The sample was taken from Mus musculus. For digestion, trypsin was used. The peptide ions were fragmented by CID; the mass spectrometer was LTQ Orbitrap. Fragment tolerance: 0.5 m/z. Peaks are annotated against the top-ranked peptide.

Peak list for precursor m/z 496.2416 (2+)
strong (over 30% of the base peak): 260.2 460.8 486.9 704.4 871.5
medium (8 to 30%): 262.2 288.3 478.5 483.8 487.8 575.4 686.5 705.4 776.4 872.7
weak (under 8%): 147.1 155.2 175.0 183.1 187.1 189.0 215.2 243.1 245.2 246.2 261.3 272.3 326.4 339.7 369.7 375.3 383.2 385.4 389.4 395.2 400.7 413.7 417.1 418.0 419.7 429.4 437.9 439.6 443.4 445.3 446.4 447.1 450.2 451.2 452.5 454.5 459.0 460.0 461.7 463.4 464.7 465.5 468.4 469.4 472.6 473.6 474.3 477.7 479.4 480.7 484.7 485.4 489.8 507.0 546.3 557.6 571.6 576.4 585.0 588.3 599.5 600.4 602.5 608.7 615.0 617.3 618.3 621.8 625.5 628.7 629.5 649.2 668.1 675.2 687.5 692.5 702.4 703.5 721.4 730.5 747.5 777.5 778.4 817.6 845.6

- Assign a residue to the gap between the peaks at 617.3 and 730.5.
  The residue mass of leucine or isoleucine (L/I) is 113.1, which matches the gap of 113.2.

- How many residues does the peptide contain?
  8 residues in total.

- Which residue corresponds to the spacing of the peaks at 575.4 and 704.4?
  Spacing 129.0 -> glutamate (E), residue mass 129.0.

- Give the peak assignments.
  a2 260.2, y2 262.2, b2 or y5^2+ 288.3, y3 375.3, y4 446.4, precursor-H2O^2+ 486.9, y5 575.4, y5 13C 576.4, b5 617.3, y6-H2O 686.5, y6-H2O 13C 687.5, y6 704.4, y6 13C 705.4, b6 730.5

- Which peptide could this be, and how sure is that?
  C(+71.04)IEEAIDK [0.90]

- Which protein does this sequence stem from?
  Glutamine synthetase (Glul, P15105), residues 269 to 276 (other genes whose proteins hold it: 1).

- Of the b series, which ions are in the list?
  b5 and b6.

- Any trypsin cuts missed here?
  No missed sites.

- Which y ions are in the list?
  y2, y3, y4, y5 and y6.